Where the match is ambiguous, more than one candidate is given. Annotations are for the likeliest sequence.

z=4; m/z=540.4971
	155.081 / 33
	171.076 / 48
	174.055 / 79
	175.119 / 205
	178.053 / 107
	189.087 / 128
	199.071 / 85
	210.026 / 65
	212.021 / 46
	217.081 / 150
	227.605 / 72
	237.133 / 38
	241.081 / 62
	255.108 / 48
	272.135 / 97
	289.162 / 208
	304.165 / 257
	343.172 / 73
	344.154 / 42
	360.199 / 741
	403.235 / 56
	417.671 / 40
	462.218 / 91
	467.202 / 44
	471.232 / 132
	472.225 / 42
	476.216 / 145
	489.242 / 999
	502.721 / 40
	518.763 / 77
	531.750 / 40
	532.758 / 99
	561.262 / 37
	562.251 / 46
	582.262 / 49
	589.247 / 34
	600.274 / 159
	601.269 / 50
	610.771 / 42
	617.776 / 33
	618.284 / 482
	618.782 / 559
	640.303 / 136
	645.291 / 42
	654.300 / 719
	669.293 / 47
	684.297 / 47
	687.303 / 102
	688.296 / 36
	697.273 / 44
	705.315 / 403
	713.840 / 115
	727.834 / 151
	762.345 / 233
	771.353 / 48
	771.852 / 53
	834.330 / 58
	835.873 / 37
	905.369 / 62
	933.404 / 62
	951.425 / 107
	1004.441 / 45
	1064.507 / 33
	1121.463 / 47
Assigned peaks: y1 +R = 175.119, y2 +N = 289.162, y3 +A = 360.199, y4 +E = 489.242, y5 +E = 618.284, y6 +S = 705.315, y8^2+ +AF = 462.218, b2 +IW[+3.9949] = 304.165, b3 +V = 403.235, b7 = 951.425, b7^2+ = 476.216, b8 +I = 1064.507, b8^2+ = 532.758, b10^2+ +GD = 618.782, b11^2+ +A = 654.300, b12^2+ +F = 727.834, b13^2+ +S = 771.353, b14^2+ +E = 835.873, y2-NH3 = 272.135, y3-NH3 = 343.172, y4-H2O = 471.232, y5-H2O = 600.274, y6-H2O = 687.303, y6-NH3 = 688.296, y6-H2O^2+ = 344.154, b11-H2O^2+ = 645.291, b13-H2O^2+ = 762.345, internal SE-CO = 189.087, internal SE-H2O = 199.071, internal SE = 217.081, internal VH = 237.133, b13^2+ 13C = 771.852
Rank 1: IW[+3.9949]VHNC[+57.0215]HIGDAFSEEANR (confidence 90%)
Molecular formula: C92H135N29O30S; Theoretical neutral mass: 2157.9650 Da; Precursor error: -2.7 ppm; Explained intensity: 79%; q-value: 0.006

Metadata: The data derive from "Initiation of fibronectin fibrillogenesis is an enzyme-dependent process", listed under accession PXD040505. The sample comes from Homo sapiens. Proteins reduced with DTT, alkylated with iodoacetamide, trypsin digested in solution or in gel; C18 desalting; reverse-phase nanoLC on a Reprosil capillary; Q Exactive Plus or HF, positive mode, top 10 or top 18 HCD; MaxQuant or Andromeda search with lysine oxidation as a variable modification. Proteins were digested with trypsin. Method used for fragmentation: HCD.